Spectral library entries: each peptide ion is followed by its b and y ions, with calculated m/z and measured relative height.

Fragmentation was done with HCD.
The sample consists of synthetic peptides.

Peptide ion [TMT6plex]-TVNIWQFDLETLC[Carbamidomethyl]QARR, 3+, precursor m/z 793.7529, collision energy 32
[175.119,395] <y1>
[265.662,23] <y4++>
[331.220,232] <y2>
[345.677,23] <y5++>
[430.286,163] <b2>
[452.743,232] <y7++>
[517.264,46] <y8++>
[530.316,23] <y4>
[544.329,720] <b3>
[573.806,743] <y9++>
[631.320,70] <y10++>
[657.413,999] <b4>
[690.346,70] <y5>
[704.854,70] <y11++>
[768.883,46] <y12++>
[803.430,46] <y6>
[843.493,372] <b5>
[861.923,93] <y13++>
[904.478,70] <y7>
[918.465,46] <y14++>
[971.551,232] <b6>
[975.486,116] <y15++>
[1025.019,116] <y16++>
[1033.521,46] <y8>
[1103.070,139] <b16++>
[1118.620,46] <b7>
[1146.605,93] <y9>
[1233.646,302] <b8>
[1261.632,23] <y10>
[1408.700,46] <y11>
[1475.773,46] <b10>

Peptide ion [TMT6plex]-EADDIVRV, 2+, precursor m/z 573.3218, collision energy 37
[118.086,30] <y1>
[274.187,120] <y2>
[359.213,220] <b1>
[373.256,60] <y3>
[430.250,70] <b2>
[486.340,649] <y4>
[514.782,290] <b7++>
[545.277,440] <b3>
[601.367,300] <y5>
[660.304,999] <b4>
[716.394,20] <y6>
[773.388,360] <b5>
[787.431,100] <y7>
[872.456,130] <b6>

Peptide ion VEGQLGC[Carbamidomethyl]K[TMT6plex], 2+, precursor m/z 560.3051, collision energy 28
[229.118,260] <b2>
[286.140,40] <b3>
[353.710,80] <y4++>
[376.276,290] <y1>
[414.198,110] <b4>
[417.739,20] <y5++>
[446.250,50] <y6++>
[510.771,30] <y7++>
[527.282,60] <b5>
[536.306,260] <y2>
[593.328,999] <y3>
[706.412,519] <y4>
[834.471,40] <y5>
[891.492,210] <y6>

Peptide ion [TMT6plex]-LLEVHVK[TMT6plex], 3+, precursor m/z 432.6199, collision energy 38
[306.705,250] <y3++>
[343.254,230] <b1>
[356.239,20] <y4++>
[376.276,589] <y1>
[411.258,50] <b5++>
[456.338,280] <b2>
[475.344,729] <y2>
[477.303,10] <y6++>
[585.381,999] <b3>
[612.403,120] <y3>
[684.449,380] <b4>
[711.471,20] <y4>
[821.508,20] <b5>

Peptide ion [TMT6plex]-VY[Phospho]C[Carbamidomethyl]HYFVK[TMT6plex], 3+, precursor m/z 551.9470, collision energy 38
[329.239,110] <b1>
[376.276,749] <y1>
[435.183,779] <b4++>
[475.344,679] <y2>
[516.714,220] <b5++>
[572.268,150] <b2>
[590.248,30] <b6++>
[622.413,999] <y3>
[663.301,20] <y7++>
[732.299,310] <b3>
[785.476,370] <y4>
[869.358,230] <b4>
[922.535,30] <y5>

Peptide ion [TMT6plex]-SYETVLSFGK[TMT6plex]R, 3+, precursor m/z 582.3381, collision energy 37
[175.119,712] <y1>
[295.203,64] <y3++>
[317.202,266] <b1>
[368.737,117] <y4++>
[412.253,128] <y5++>
[468.795,170] <y6++>
[480.266,202] <b2>
[518.329,74] <y7++>
[568.853,383] <y8++>
[589.398,128] <y3>
[609.308,521] <b3>
[633.374,213] <y9++>
[710.356,999] <b4>
[714.906,361] <y10++>
[736.467,85] <y4>
[809.424,967] <b5>
[823.499,340] <y5>
[922.508,234] <b6>
[936.583,213] <y6>
[1009.540,170] <b7>
[1035.651,106] <y7>
[1136.699,96] <y8>
[1428.805,64] <y10>

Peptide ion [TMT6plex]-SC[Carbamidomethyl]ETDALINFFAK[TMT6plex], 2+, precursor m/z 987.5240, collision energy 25
[317.202,120] <b1>
[376.276,450] <y1>
[447.313,340] <y2>
[477.233,60] <b2>
[594.381,290] <y3>
[606.275,220] <b3>
[707.323,100] <b4>
[741.450,180] <y4>
[822.350,999] <b5>
[855.493,539] <y5>
[893.387,270] <b6>
[968.577,360] <y6>
[1006.471,460] <b7>
[1081.661,180] <y7>
[1119.555,440] <b8>
[1152.698,719] <y8>
[1233.598,180] <b9>
[1267.725,120] <y9>
[1368.772,180] <y10>
[1380.667,190] <b10>
[1497.815,50] <y11>
[1527.735,180] <b11>
[1598.772,170] <b12>
[1657.846,80] <y12>

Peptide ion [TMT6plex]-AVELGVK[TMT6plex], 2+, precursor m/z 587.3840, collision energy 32
[301.207,579] <b1>
[376.276,999] <y1>
[400.276,480] <b2>
[475.344,180] <y2>
[529.318,679] <b3>
[532.366,579] <y3>
[642.402,400] <b4>
[645.450,460] <y4>
[699.424,320] <b5>
[774.492,589] <y5>
[798.492,330] <b6>
[873.561,440] <y6>

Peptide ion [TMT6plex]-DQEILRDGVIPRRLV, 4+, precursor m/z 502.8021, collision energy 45
[118.086,40] <y1>
[231.170,40] <y2>
[320.716,70] <y5++>
[345.197,659] <b1>
[377.258,50] <y6++>
[387.271,130] <y3>
[426.793,10] <y7++>
[431.942,20] <y11+++>
[455.303,569] <y8++>
[469.637,70] <y12+++>
[473.256,709] <b2>
[492.787,100] <b6++>
[512.817,120] <y9++>
[541.312,50] <b12+++>
[550.301,460] <b7++>
[555.337,110] <y14+++>
[578.812,999] <b8++>
[602.298,999] <b3>
[628.346,420] <b9++>
[640.425,80] <y5>
[684.888,50] <b10++>
[715.382,200] <b4>
[828.466,70] <b5>
[909.599,20] <y8>
[1156.616,20] <b8>

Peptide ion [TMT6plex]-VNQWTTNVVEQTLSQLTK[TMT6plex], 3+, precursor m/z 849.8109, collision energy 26
[329.239,20] <b1>
[376.276,490] <y1>
[477.323,999] <y2>
[590.407,450] <y3>
[718.466,320] <y4>
[757.419,80] <b4>
[805.498,879] <y5>
[858.467,100] <b5>
[918.582,230] <y6>
[959.515,90] <b6>
[1019.630,140] <y7>
[1073.558,130] <b7>
[1147.688,70] <y8>
[1172.626,330] <b8>
[1271.695,410] <b9>
[1276.731,70] <y9>
[1375.799,40] <y10>
[1400.737,220] <b10>
[1528.796,70] <b11>
[1629.843,50] <b12>

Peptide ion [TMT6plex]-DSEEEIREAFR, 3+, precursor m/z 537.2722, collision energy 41
[175.119,719] <y1>
[322.187,100] <y2>
[345.197,220] <b1>
[393.224,260] <y3>
[396.230,999] <y6++>
[432.229,210] <b2>
[460.751,170] <y7++>
[522.267,360] <y4>
[525.272,180] <y8++>
[544.775,110] <b7++>
[561.272,480] <b3>
[609.296,230] <b8++>
[633.310,390] <y10++>
[644.815,180] <b9++>
[690.314,500] <b4>
[718.349,160] <b10++>
[819.357,490] <b5>